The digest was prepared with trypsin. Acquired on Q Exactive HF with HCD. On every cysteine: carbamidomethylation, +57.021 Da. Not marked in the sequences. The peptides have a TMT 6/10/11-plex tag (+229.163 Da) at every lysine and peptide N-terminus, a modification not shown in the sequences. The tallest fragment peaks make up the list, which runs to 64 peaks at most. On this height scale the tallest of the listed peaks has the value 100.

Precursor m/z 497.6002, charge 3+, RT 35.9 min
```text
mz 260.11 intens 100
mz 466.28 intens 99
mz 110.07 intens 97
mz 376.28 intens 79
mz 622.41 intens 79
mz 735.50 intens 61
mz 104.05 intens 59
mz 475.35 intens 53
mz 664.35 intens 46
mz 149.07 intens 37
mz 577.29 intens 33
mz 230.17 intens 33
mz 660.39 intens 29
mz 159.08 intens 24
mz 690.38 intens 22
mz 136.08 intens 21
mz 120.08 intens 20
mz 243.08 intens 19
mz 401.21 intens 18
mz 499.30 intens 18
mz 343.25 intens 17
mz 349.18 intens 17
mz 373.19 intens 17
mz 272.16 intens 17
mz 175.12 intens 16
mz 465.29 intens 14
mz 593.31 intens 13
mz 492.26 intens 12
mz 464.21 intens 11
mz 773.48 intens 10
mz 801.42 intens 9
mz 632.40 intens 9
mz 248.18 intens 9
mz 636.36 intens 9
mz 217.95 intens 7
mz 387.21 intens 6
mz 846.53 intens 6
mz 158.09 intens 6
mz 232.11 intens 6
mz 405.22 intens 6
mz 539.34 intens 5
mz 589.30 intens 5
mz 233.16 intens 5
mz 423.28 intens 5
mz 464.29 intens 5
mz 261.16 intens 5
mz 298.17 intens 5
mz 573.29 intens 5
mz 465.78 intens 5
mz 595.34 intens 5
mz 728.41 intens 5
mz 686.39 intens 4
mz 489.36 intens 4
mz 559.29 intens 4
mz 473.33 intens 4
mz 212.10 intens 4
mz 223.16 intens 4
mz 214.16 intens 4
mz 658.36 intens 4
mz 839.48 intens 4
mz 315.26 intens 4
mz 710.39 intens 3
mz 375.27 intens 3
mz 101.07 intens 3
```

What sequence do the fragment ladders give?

From precursor m/z 497.6002 and charge 3+, the neutral mass comes to 1489.779 Da.

The y ions, taken from the C-terminus, build up from water plus a proton (19.018):
y1 175.12: +156.10 = R
y3 349.18: +174.06 = a gap consistent with S + S
y4 464.21: +115.03 = D
y5 577.29: +113.08 = L/I
y6 690.38: +113.09 = L/I
Step from the last y ion to MH+: 800.41 = residues left unassigned

b-ion series, N-terminus onward, starting at 1.007 (a proton):
b2 492.26: +491.25 = a gap consistent with D + F, or M + M, after taking off the terminal +229.16
b3 593.31: +101.05 = T
b4 664.35: +71.04 = A

Between the cleavages of b 664.35 and y 690.38, by the precursor mass: 137.06 = H

Sequence with mass gaps: [491.25]TAHLLD[174.06]R. Each L may be isoleucine.

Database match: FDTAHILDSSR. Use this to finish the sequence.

[TMT6plex]-FD weighs 491.258, for the gap of 491.25.
SS weighs 174.064, for the gap of 174.06.
The whole peptide comes to 1489.773 Da, against 1489.779 measured.

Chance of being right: 99%
Assignments: y1 = 175.12; y3 = 349.18; y4 = 464.21; y5 = 577.29; y6 = 690.38; b2 = 492.26; b3 = 593.31; b4 = 664.35; b5²⁺ = 401.21; y1-NH3 = 158.09; y5-H2O = 559.29; y7-H2O²⁺ = 405.22; a4 = 636.36; imm. H = 110.07; imm. F = 120.08; intact tag = 230.17